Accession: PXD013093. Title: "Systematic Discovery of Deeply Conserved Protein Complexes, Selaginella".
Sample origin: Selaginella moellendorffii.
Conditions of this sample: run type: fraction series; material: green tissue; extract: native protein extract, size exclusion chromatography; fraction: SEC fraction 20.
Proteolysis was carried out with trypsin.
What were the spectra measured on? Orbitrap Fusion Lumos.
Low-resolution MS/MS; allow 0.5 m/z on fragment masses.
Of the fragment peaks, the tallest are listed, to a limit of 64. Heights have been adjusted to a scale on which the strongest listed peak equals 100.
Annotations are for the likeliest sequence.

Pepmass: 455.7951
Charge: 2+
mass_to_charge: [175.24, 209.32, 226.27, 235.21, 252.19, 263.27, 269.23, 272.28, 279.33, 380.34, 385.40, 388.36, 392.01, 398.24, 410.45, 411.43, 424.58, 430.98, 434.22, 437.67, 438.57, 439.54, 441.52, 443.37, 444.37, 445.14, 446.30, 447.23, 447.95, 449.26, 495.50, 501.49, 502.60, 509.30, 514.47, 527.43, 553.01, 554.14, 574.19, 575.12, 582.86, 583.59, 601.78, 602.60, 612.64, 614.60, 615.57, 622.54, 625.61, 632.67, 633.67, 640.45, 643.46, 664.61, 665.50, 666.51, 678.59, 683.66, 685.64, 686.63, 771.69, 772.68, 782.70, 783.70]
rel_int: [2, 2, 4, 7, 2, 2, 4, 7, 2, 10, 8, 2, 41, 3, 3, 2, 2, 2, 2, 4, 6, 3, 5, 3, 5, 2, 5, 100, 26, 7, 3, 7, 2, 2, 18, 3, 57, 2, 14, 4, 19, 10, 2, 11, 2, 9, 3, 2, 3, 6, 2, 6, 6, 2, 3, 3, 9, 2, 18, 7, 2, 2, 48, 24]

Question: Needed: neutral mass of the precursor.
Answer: Take the m/z, subtract 1.00728, multiply what remains by 2, and you get 909.576 Da.

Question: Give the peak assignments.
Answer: 175.24 -> y1 | 226.27 -> b2 | 388.36 -> y3 | 392.01 -> y7 2+ | 410.45 -> b4 | 447.23 -> parent-H2O 2+ | 501.49 -> y4 | 502.60 -> y4 isotope | 614.60 -> y5 | 615.57 -> y5 isotope | 685.64 -> y6 | 686.63 -> y6 isotope | 782.70 -> y7 | 783.70 -> y7 isotope

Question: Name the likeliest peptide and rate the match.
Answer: KPALINVR
Confidence: very high

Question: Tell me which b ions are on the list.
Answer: b2 and b4.